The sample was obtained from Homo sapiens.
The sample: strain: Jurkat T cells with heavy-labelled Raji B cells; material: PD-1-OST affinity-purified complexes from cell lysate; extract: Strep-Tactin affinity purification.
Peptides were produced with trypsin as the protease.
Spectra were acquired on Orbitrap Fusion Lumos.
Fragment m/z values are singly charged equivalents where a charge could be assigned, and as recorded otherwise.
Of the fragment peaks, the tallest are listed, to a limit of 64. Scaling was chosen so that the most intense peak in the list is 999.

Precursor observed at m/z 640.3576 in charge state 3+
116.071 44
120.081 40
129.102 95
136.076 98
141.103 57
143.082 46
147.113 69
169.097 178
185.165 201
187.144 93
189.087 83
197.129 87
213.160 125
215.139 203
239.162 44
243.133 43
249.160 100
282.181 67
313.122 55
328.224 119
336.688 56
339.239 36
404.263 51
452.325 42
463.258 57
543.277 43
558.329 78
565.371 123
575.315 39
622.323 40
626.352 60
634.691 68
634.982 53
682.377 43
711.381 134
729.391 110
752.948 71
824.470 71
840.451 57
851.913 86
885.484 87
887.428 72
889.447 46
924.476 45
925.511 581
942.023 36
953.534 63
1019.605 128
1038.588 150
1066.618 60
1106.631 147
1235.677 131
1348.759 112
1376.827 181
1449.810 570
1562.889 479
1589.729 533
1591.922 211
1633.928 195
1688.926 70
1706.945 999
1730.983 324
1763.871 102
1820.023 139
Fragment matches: 1449.810 [y12], 1562.889 [y13], 1730.983 [y15], 1633.928 [y14], 1106.631 [y9], 1235.677 [y10], 1019.605 [y8], 328.224 [int(ITL)], 1348.759 [y11], 136.076 [imm Y], 189.087 [b2], 558.329 [y4], 282.181 [int(PAI)], 404.263 [y6++]
Putative peptide: STPAITLESPDIK(+8)YPLR(+10) - almost certain, 99%
PTMs: a heavy SILAC label on K13 and a heavy SILAC label on R17; Elemental formula: C74[13C]12H141N15[15N]6O27; Calculated mass: 1918.0530 Da; Precursor mass error: -1.1 ppm; Backbone bonds with an ion: 10 of 16; Protein match: NADH-cytochrome b5 reductase 3 (CYB5R3, P00387); Measured neutral mass: 1918.051 Da; Order not shown by the fragments: S1-T2, P10-D11, I12-K13, Y14-R17